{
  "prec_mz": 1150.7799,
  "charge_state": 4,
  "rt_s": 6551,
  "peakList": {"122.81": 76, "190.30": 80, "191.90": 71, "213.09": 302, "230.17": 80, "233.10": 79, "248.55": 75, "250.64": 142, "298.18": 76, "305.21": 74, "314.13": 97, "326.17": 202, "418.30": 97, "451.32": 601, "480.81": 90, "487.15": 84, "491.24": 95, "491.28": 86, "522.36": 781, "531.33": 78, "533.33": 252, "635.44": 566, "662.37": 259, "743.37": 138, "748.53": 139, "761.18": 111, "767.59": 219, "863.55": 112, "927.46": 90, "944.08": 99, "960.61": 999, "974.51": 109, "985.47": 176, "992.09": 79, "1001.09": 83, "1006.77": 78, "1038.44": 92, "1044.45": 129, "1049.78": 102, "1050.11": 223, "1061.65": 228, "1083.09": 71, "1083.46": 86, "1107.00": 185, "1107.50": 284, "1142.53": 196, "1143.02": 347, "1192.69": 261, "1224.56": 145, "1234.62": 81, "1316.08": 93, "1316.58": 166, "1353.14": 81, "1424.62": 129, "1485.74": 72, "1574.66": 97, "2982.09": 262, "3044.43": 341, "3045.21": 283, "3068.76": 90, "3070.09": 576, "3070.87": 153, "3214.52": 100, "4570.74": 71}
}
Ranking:
1. (+304.21)-IDEPNTPYHNM(+15.99)IGDDEDAYS(+79.97)DSEGNEVMTPDILAK(+304.21) [long shot]
2. (+304.21)-IDEPNTPYHNM(+15.99)IGDDEDAYSDS(+79.97)EGNEVMTPDILAK(+304.21) [long shot]
3. (+304.21)-IDEPNTPYHNM(+15.99)IGDDEDAY(+79.97)SDSEGNEVMTPDILAK(+304.21) [long shot]
Same sequence; the site is what is uncertain.
Observed mass: 4599.090 Da
Explained peaks (top candidate):
213.09  internal PD
233.10  internal MT
305.21  tag ion
314.13  internal TPD
326.17  internal PDI
418.30  b_1
451.32  y_1
480.81  y_6²⁺
522.36  y_2
531.33  y_7²⁺
533.33  b_2
635.44  y_3
662.37  b_3
743.37  b_10²⁺
748.53  y_4
863.55  y_5
960.61  y_6
974.51  b_6
1061.65  y_7
1192.69  y_8
1234.62  b_8
1485.74  b_10

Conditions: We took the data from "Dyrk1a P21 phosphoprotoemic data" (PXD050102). Sample origin: Mus musculus. Experimental condition: material: whole brain; time: postnatal day 21; extract: phosphopeptide immunoaffinity enrichment. Enzyme used for proteolysis: trypsin. Mass spectrometer: Orbitrap Fusion. Fragmentation method: HCD.